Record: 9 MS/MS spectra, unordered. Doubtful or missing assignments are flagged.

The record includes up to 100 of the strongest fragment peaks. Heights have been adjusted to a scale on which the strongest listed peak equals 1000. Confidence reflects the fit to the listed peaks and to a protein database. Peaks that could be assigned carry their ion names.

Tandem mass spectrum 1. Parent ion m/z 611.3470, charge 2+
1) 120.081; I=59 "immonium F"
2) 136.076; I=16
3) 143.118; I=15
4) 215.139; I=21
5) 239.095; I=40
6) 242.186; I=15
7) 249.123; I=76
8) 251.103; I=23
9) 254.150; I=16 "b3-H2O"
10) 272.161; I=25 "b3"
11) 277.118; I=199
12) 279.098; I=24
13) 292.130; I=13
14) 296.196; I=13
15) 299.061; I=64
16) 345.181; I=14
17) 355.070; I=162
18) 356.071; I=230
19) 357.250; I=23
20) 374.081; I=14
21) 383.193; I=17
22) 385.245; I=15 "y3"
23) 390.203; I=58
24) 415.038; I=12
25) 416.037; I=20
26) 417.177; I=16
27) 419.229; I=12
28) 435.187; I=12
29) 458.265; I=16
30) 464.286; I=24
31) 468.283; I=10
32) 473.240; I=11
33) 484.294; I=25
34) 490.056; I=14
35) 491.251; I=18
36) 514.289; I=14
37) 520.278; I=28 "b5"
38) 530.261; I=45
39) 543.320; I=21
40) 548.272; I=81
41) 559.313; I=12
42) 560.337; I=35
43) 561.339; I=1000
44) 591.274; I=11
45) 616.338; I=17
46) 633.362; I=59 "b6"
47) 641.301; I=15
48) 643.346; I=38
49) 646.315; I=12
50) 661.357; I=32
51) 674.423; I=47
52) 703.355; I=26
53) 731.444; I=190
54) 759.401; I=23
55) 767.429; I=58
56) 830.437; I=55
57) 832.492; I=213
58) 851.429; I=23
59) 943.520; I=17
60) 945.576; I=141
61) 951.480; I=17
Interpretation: ALSTFLFGSIR(+10)
How sure: 0.30
Observed mass: 1220.679 Da

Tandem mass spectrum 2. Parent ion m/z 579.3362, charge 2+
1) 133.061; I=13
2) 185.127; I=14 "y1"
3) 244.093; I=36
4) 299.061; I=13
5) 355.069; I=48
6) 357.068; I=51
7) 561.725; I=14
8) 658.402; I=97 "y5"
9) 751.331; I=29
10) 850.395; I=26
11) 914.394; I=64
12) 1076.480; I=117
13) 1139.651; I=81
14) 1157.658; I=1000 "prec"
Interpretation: ATLVDHGIR(+10)R(+10)
How sure: 0.60
Observed mass: 1156.658 Da

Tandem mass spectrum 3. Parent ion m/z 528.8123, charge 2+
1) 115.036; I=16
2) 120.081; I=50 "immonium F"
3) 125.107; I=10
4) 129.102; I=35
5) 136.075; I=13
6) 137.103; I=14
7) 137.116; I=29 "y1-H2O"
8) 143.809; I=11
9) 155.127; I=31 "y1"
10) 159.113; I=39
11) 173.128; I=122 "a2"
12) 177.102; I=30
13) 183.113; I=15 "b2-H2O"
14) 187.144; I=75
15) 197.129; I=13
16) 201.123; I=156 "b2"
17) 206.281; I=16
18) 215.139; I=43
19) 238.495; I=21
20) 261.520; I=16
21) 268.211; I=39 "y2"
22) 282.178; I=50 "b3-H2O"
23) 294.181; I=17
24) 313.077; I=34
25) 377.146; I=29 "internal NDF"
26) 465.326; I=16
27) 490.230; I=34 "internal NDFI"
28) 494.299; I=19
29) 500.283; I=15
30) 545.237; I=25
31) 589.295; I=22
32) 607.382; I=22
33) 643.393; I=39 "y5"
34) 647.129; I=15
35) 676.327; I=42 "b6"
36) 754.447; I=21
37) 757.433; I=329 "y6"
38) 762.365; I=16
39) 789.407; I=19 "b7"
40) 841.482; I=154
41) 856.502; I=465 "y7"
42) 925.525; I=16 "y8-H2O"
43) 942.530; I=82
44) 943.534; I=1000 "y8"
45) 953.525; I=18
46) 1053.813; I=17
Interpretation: ISVNDFIIK(+8)
How sure: 0.99
Observed mass: 1055.610 Da
Residues whose order the peaks leave open: D5-F6

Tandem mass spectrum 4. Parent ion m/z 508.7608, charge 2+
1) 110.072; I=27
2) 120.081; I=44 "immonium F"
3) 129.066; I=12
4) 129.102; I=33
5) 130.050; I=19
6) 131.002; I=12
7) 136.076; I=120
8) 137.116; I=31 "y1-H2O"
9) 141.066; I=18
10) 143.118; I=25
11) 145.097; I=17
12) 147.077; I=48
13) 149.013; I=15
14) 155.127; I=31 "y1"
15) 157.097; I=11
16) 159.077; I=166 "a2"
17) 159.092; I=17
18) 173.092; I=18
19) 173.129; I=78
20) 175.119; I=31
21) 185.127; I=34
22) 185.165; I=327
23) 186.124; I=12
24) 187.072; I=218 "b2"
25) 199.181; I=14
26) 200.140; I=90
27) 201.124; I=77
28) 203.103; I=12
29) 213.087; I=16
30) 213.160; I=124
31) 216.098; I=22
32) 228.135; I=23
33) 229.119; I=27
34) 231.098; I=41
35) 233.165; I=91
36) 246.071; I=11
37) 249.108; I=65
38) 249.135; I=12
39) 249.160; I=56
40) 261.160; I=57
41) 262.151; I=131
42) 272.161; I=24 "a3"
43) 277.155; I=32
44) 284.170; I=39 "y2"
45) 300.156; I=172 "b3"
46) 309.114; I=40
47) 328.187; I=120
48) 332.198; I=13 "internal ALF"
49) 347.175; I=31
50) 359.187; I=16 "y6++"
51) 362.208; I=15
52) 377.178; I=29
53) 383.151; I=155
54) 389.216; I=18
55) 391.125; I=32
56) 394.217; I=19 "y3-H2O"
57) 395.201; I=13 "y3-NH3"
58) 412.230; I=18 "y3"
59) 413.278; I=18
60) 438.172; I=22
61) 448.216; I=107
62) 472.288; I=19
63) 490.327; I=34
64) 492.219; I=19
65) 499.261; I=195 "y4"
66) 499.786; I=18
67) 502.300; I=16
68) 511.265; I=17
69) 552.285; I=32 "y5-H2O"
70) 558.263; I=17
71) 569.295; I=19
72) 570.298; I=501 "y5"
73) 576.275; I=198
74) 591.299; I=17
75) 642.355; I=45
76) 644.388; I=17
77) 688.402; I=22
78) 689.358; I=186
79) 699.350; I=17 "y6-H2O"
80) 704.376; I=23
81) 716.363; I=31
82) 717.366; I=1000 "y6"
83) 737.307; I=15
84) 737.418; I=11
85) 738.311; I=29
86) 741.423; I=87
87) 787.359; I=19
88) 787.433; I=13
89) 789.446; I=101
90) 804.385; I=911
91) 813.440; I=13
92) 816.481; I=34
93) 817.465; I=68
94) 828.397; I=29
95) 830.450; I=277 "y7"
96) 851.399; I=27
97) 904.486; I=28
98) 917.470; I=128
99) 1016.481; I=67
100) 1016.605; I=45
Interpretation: DALFASQEK(+8)
How sure: 0.99
Observed mass: 1015.507 Da
Residues whose order the peaks leave open: D1-A2

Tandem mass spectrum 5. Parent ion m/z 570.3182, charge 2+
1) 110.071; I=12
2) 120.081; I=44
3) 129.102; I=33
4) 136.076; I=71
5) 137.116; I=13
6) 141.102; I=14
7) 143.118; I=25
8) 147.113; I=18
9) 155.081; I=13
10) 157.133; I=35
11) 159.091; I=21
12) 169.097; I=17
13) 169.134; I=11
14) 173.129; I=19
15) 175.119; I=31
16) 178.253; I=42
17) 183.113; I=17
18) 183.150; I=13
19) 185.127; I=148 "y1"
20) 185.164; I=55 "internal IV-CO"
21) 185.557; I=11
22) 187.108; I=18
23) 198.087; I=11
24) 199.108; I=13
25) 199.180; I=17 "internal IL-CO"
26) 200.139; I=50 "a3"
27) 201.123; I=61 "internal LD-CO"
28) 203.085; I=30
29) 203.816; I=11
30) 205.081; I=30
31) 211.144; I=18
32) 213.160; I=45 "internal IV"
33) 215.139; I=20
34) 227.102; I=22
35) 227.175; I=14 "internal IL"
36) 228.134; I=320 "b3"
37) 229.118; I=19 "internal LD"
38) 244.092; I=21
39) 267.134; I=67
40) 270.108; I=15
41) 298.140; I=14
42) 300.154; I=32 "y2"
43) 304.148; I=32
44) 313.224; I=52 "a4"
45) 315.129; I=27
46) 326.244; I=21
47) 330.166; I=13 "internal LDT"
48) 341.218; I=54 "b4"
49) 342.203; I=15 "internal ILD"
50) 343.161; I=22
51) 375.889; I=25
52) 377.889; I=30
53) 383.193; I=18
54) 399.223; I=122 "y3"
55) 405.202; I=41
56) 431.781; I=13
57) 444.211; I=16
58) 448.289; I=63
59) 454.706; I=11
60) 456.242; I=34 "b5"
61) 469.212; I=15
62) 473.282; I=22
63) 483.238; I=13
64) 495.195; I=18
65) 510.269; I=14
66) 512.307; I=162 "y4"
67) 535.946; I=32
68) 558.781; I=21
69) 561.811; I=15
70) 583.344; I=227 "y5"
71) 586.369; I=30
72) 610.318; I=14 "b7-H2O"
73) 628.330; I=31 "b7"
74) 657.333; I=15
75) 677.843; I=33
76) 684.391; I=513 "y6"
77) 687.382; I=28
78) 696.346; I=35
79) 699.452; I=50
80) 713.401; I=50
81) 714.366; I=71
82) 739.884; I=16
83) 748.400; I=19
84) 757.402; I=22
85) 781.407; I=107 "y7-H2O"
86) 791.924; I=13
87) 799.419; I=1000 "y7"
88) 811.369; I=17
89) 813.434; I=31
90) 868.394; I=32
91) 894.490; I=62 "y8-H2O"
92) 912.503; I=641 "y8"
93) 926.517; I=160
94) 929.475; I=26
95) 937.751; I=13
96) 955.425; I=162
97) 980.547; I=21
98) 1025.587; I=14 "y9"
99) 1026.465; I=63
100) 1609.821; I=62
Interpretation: GGILDTAIVDR(+10)
How sure: 0.99
Observed mass: 1138.622 Da
Residues whose order the peaks leave open: none

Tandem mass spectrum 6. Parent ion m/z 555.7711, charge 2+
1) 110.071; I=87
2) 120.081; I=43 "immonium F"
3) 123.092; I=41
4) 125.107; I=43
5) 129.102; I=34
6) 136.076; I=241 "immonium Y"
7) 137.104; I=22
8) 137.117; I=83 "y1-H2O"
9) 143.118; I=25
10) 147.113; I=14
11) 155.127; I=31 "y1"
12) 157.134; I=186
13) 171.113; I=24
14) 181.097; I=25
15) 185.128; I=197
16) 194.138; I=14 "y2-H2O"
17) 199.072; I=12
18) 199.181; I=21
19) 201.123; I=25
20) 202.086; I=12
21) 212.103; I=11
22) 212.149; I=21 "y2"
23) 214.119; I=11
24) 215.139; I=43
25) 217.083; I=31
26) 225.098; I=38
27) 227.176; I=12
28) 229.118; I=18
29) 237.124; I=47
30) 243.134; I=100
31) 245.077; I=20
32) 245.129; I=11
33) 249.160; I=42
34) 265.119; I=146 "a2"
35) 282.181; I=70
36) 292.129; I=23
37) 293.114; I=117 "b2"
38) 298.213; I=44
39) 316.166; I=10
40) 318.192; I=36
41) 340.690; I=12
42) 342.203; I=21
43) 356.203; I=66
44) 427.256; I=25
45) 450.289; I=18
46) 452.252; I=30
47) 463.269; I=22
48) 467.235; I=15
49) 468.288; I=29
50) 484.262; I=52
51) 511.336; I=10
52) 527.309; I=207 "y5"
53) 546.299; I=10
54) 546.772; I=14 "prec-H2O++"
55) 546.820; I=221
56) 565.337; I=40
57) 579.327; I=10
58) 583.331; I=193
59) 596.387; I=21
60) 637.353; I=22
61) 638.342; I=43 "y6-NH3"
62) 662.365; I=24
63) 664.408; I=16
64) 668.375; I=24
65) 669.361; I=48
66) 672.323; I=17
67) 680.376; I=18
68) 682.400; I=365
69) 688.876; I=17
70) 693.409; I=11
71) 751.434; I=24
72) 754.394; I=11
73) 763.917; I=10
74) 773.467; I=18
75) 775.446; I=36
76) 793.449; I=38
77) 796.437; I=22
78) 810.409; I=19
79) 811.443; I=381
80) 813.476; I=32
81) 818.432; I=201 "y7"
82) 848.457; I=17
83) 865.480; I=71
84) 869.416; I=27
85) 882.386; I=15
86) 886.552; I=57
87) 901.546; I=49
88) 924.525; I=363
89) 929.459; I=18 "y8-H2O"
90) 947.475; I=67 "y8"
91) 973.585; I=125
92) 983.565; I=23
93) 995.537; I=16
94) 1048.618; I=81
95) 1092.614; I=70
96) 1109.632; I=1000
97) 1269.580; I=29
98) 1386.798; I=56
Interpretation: YEYQPFAGK(+8)
How sure: 0.75
Observed mass: 1109.528 Da

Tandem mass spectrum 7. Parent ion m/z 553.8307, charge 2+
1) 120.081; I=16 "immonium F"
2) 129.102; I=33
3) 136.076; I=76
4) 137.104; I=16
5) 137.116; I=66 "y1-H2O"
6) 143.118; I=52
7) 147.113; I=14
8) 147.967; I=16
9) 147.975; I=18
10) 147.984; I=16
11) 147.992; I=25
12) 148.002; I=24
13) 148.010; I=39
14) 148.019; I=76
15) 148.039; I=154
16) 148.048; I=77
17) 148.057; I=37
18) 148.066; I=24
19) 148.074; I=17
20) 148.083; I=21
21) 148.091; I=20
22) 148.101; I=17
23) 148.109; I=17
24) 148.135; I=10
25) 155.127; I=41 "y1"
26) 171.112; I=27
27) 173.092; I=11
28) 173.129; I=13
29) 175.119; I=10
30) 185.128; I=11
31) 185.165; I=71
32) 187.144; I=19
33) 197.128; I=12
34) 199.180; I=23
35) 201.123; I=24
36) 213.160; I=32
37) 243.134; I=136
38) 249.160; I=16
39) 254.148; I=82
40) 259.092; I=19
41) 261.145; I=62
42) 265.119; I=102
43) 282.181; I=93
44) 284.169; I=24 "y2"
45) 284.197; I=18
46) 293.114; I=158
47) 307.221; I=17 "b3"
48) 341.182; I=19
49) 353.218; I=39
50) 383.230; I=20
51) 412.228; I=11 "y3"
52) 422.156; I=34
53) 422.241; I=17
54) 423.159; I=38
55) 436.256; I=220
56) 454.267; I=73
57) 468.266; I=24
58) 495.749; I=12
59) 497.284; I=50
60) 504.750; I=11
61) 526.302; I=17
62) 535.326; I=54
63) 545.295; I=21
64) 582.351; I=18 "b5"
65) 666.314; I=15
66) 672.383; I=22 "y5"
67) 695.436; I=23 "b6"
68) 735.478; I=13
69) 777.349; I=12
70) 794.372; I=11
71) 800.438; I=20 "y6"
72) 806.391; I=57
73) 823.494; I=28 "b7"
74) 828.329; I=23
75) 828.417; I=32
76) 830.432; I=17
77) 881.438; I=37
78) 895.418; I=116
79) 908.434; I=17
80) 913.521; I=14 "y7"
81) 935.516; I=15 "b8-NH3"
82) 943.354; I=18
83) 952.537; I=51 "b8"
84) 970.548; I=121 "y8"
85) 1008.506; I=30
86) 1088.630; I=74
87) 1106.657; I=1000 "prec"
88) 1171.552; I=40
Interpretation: K(+8)GIQFLQEK(+8)
How sure: 0.90
Observed mass: 1105.647 Da
Residues whose order the peaks leave open: none

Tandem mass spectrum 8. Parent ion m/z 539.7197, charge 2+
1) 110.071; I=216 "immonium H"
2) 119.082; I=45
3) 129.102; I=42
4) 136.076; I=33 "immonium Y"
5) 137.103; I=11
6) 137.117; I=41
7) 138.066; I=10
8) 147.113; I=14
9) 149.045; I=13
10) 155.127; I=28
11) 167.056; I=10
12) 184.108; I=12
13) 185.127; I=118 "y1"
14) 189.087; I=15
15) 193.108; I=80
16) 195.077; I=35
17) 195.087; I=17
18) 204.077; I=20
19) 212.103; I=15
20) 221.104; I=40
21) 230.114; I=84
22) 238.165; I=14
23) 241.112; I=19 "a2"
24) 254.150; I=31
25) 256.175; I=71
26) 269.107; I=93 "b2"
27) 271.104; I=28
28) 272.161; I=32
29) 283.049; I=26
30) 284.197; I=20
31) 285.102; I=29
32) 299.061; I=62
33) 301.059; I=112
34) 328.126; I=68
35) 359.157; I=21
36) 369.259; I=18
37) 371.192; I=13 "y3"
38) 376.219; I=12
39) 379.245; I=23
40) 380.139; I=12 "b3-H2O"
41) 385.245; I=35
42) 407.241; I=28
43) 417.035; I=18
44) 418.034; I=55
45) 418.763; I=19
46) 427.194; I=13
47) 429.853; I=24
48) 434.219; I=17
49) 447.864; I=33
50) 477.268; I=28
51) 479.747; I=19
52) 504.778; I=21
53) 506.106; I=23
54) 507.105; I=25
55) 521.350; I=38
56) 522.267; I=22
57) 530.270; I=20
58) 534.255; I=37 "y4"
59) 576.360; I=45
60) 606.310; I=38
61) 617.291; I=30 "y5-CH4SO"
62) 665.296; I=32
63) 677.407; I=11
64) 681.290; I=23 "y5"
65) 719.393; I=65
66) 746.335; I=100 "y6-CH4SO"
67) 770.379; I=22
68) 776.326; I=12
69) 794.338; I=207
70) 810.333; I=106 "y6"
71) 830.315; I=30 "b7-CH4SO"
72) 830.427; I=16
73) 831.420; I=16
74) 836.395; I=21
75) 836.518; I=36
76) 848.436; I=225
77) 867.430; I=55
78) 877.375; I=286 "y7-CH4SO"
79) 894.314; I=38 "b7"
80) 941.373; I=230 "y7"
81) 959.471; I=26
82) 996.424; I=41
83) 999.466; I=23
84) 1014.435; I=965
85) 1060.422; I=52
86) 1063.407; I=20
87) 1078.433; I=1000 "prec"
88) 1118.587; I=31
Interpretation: HMEM(ox)YADR(+10)
How sure: 0.70
Also possible: HM(ox)EMYADR(+10) [0.20]
The peaks do not settle the modification site.
Observed mass: 1077.425 Da

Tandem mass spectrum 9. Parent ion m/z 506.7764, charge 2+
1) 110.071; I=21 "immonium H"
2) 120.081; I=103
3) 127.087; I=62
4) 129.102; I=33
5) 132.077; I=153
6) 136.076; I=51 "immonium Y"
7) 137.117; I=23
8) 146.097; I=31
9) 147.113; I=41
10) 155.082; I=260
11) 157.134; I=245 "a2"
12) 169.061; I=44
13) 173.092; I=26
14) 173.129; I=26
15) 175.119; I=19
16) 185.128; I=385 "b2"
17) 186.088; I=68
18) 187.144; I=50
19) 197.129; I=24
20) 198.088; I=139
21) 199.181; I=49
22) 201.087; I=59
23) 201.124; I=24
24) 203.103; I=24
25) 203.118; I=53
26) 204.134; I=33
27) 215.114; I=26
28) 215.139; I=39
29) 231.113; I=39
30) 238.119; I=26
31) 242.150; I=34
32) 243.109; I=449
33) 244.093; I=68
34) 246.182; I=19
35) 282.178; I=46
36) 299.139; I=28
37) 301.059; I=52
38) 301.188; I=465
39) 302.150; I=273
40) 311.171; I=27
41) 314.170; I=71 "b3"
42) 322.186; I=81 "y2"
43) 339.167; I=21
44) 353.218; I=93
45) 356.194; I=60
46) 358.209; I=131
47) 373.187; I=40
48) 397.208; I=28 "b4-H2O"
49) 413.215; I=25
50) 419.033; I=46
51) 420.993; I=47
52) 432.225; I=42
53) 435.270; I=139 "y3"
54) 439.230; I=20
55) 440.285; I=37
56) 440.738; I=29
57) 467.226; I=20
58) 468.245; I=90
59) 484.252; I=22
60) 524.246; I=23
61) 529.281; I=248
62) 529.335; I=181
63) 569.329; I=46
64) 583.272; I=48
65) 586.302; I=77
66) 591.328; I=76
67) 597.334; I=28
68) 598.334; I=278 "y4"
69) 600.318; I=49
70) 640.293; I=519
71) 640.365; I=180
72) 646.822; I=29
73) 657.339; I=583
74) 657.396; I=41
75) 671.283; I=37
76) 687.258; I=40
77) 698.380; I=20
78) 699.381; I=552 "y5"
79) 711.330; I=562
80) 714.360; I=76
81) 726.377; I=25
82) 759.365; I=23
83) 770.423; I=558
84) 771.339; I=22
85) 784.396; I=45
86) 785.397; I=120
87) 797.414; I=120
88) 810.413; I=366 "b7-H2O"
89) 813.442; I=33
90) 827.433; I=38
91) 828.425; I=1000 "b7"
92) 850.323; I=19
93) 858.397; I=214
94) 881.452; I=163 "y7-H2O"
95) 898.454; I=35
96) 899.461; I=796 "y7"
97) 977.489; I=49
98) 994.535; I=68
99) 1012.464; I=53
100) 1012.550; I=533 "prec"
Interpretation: LAETYLHR(+10)
How sure: 0.99
Observed mass: 1011.538 Da
Residues whose order the peaks leave open: none

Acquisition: Material from Homo sapiens was analysed. Recorded for this sample: strain: Jurkat T cells with heavy-labelled Raji B cells; material: PD-1-OST affinity-purified complexes from cell lysate; extract: Strep-Tactin affinity purification. The digestion used trypsin. The instrument in this experiment was Orbitrap Fusion Lumos. The software merged each recognised isotope cluster into one peak at charge 1.